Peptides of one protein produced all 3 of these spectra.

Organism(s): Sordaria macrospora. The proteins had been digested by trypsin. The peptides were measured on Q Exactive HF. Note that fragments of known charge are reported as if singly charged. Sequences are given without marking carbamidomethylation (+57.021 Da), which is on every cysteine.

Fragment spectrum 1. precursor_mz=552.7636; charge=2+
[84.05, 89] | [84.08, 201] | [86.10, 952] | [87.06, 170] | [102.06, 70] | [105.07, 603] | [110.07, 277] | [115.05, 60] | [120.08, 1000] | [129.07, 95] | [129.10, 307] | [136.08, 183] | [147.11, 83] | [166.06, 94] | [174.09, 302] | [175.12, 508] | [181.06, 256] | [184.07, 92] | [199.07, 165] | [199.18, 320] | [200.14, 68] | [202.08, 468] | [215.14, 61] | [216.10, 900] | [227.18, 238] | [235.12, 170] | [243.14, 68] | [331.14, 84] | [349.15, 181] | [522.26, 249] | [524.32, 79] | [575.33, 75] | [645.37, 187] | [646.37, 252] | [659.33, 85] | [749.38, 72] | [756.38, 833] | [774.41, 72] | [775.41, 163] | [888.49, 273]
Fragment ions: 175.12 (y1); 522.26 (y4); 659.33 (y5); 756.38 (y6); 202.08 (b2); 349.15 (b3); 184.07 (b2-H2O); 331.14 (b3-H2O); 87.06 (a1); 174.09 (a2); 235.12 (int. PH); 84.05 (immonium E-H2O); 102.06 (immonium E); 110.07 (immonium H); 120.08 (immonium F)
Suggested sequence: NSFPHAFER
Estimated confidence: 99%

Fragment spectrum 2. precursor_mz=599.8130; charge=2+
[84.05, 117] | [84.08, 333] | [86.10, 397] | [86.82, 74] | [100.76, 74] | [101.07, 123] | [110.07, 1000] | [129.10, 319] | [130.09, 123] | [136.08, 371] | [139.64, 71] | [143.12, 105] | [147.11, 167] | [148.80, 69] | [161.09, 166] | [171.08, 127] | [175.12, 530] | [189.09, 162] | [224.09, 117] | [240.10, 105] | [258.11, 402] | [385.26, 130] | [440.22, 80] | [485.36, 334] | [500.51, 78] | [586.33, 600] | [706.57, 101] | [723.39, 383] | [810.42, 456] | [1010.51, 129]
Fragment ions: 175.12 (y1); 385.26 (y3); 586.33 (y5); 723.39 (y6); 810.42 (y7); 189.09 (b2); 171.08 (b2-H2O); 258.11 (b3-H2O); 161.09 (a2); 86.10 (immonium L/I); 110.07 (immonium H)
Suggested sequence: TSSLSHSNPLR
Estimated confidence: 99%

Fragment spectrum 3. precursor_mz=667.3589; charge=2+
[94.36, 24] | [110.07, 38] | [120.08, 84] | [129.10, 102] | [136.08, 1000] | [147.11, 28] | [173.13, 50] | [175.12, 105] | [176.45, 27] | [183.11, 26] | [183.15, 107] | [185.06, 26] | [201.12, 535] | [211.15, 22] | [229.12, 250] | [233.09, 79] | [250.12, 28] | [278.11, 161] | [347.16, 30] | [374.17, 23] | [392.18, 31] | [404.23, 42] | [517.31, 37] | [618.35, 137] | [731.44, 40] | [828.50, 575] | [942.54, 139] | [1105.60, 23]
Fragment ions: 175.12 (y1); 404.23 (y3); 517.31 (y4); 618.35 (y5); 731.44 (y6); 828.50 (y7); 942.54 (y8); 1105.60 (y9); 229.12 (b2); 392.18 (b3); 374.17 (b3-H2O); 201.12 (a2); 183.15 (int. PI-CO); 211.15 (int. PI); 250.12 (int. YN-CO); 278.11 (int. YN); 136.08 (immonium Y)
Suggested sequence: DLYNPITLTQR
Estimated confidence: 99%

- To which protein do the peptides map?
  Uncharacterized protein (SMACR_02899, A0A8S8ZM51).

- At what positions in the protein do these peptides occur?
  DLYNPITLTQR (12-22), TSSLSHSNPLR (137-147), NSFPHAFER (350-358).

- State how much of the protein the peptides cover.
  A total of 31 of 696 residues (4%).